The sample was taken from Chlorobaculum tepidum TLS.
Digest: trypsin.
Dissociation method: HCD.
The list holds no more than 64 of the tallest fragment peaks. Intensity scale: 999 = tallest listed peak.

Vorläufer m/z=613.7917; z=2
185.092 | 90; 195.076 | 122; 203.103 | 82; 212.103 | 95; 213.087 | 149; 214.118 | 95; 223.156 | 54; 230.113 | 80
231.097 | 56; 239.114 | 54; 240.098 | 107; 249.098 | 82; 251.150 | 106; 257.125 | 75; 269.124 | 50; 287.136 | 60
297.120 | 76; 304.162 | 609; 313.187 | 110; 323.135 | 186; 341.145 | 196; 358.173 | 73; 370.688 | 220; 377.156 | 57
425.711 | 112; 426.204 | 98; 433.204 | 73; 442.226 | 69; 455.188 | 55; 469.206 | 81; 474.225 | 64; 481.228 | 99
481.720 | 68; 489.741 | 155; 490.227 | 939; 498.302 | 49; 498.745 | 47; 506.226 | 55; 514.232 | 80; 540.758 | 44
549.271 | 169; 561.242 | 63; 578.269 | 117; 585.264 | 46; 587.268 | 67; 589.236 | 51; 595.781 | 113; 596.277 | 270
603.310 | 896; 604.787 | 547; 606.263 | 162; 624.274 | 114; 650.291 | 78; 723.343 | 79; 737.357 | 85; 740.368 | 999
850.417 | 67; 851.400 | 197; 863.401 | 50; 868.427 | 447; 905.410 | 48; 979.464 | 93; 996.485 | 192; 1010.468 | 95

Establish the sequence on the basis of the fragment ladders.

Precursor neutral mass is 1225.569 Da (m/z 613.7917, charge state 2+).

In the y series, reading runs from the C-terminus and begins at water plus a proton (19.018):
y2 304.162: +285.144 = tentatively E + R, or V + W, order unknown
y3 433.204: +129.042 = E
y4 490.227: +57.023 = G
y5 603.310: +113.083 = L/I
y6 740.368: +137.058 = H
y7 868.427: +128.059 = Q
y8 996.485: +128.058 = Q
What remains between the final y ion and the whole peptide (MH+)? 230.09 = tentatively E + T, or M + V, order unknown

Take a proton (1.007) as the start and read the b series from the N-terminus:
b2 231.097: +230.090 = tentatively E + T, or M + V, order unknown
b? 624.274: +393.177 = residues left unassigned
b? 737.357: +113.083 = L/I

Reading, N- to C-terminus: <230.090>QQHLGE<285.144> (unresolved stretches are given as masses). L stands for leucine or isoleucine, which have the same mass.

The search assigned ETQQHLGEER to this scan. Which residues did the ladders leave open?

230.090 Da is ET, whose residues add up to 230.090.
285.144 Da is ER, whose residues add up to 285.144.
Its calculated mass is 1225.569 Da, and the precursor gives 1225.569.

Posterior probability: 99%
Identified fragments: 203.103 a2, 212.103 internal TQ-H2O, 213.087 b2-H2O, 223.156 internal HL-CO, 230.113 internal TQ, 231.097 b2, 251.150 internal HL, 257.125 internal QQ, 287.136 y2-NH3, 304.162 y2, 341.145 b3-H2O, 358.173 internal TQQ, 370.688 y6++, 425.711 y7-H2O++, 426.204 y7-NH3++, 433.204 y3, 469.206 b4-H2O, 489.741 y8-H2O++, 490.227 y4, 498.745 y8++, 540.758 y9-NH3++, 549.271 y9++, 596.277 a5, 603.310 y5, 604.787 parent-H2O++, 606.263 b5-H2O, 624.274 b5, 723.343 y6-NH3, 737.357 b6, 740.368 y6, 850.417 y7-H2O, 851.400 y7-NH3, 868.427 y7, 905.410 b8-H2O, 979.464 y8-NH3, 996.485 y8